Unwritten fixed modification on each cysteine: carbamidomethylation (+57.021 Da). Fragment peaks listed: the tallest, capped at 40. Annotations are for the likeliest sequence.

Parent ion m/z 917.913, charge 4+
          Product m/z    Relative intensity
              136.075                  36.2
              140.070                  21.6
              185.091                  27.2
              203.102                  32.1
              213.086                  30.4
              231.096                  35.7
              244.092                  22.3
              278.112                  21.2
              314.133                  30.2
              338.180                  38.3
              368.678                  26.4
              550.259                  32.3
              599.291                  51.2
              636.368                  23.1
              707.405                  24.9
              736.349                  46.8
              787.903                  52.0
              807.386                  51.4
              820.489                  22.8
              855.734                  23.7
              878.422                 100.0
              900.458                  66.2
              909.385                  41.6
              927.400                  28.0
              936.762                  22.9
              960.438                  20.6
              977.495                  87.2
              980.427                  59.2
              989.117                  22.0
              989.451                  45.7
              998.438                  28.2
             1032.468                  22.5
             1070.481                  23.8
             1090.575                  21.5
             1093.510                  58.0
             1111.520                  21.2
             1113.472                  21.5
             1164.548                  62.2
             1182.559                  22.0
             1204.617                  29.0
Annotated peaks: y5+ (599.291), y6+ +H (736.349), y6++ (368.678), y7+ +A (807.386), y8+ +A (878.422), y9+ +V (977.495), y10+ +I (1090.575), y11+ +N (1204.617), y26+++ (989.117), b2+ +ET (231.096), b2-H2O+ (213.086), b3-H2O+ (314.133), a2+ (203.102), int(EN) (244.092), int(YN) (278.112), imm Y (136.075), y26+++ 13C (989.451)
Rank 1: ETTENESANEGYRFGQEEETYNIVAAHGYFGR
Posterior probability: 90%
Alternative assignments: nothing close
Monoisotopic mass: 3667.6088 Da
Intensity explained: 47%
Bond coverage: 9 of 31

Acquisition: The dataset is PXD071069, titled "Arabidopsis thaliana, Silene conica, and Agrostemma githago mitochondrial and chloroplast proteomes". Conditions of this sample: organism: Arabidopsis thaliana; strain: Col-0; material: purified chloroplasts from rosette leaves; time: about 9 weeks after sowing; medium: potting mix, short day (10 h light); extract: PreOmics iST lysis, S-trap tryptic digest. The protease here was trypsin. MS instrument: Q Exactive HF | fragmentation: HCD.